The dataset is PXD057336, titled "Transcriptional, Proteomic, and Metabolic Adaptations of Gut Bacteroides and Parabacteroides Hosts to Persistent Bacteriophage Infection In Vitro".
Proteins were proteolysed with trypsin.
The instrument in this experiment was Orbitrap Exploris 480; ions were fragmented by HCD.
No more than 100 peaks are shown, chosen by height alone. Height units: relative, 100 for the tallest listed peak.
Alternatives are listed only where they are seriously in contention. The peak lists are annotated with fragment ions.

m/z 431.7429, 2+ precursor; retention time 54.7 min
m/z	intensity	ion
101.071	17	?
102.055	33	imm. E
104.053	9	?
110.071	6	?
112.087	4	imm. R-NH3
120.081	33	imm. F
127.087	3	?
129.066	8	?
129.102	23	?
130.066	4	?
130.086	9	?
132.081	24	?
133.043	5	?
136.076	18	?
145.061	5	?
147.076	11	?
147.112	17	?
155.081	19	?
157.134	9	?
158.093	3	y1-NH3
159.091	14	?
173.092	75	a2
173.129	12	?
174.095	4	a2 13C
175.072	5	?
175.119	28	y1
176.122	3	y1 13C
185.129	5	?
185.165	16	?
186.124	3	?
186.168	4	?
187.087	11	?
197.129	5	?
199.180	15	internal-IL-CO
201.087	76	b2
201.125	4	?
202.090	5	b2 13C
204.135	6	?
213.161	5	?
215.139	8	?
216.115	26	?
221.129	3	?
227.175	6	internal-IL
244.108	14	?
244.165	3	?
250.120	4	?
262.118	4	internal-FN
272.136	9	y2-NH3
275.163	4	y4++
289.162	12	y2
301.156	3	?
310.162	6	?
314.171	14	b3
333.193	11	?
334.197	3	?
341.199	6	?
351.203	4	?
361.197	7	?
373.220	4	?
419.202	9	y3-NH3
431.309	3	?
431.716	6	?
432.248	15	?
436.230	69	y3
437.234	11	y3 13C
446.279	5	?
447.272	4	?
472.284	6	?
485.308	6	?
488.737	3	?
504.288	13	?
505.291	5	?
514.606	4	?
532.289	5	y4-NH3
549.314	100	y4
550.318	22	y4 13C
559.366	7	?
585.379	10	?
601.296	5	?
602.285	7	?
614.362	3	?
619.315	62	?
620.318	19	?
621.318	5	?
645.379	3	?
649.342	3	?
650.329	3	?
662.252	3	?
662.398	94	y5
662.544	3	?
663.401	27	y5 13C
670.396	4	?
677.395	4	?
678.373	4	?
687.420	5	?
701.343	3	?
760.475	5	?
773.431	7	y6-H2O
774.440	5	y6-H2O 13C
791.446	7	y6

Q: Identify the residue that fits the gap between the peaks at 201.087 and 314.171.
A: A difference of 113.084 is observed; it matches leucine or isoleucine (L/I), residue mass 113.084.

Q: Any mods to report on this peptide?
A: No modification to report.

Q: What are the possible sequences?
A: AEILFNR [secure]

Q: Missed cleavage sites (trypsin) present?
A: No, none.

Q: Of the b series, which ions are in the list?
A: b2 and b3.

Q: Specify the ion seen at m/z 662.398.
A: The peak at m/z 662.398 is assigned to y5, which represents the last 5 residues (ILFNR), charge 1+.